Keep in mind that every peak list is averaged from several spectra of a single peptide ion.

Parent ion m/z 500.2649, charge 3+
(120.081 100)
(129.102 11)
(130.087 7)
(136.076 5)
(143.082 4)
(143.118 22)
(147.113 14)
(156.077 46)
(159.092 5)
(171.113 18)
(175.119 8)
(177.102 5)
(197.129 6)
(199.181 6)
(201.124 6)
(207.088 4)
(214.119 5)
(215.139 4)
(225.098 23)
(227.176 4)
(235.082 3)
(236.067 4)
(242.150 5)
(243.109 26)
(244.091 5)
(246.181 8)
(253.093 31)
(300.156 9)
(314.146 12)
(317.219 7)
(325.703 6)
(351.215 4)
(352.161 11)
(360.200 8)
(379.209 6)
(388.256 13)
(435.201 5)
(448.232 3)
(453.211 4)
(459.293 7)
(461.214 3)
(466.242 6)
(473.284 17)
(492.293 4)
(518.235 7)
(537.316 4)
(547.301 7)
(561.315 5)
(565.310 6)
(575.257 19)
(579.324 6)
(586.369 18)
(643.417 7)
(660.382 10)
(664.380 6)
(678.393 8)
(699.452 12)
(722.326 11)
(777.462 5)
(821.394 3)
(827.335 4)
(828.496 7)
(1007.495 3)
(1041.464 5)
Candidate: IGAIHSVVFGGFASH
Confidence in the match: 99%
Calculated mass: 1497.7728 Da
Intensity explained: 52%
Backbone bonds with an ion: 12 of 14
Source protein: Propionate--CoA ligase (prpE, P77495)
Residues: 131-145
Residues the ladder does not order: I1-G2, I4-H5
Explained peaks:
120.081,imm(F)
143.118,a2
156.077,y1
171.113,b2
225.098,y2-H2O
242.150,b3
243.109,y2
314.146,y3
379.209,int(GAIH)
461.214,y4
492.293,b5
518.235,y5
561.315,b6-H2O
575.257,y6
579.324,b6
660.382,b7-H2O
678.393,b7
722.326,y7
777.462,b8
821.394,y8
1007.495,y10

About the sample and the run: Sample from Escherichia coli. MS/MS fragmentation: HCD.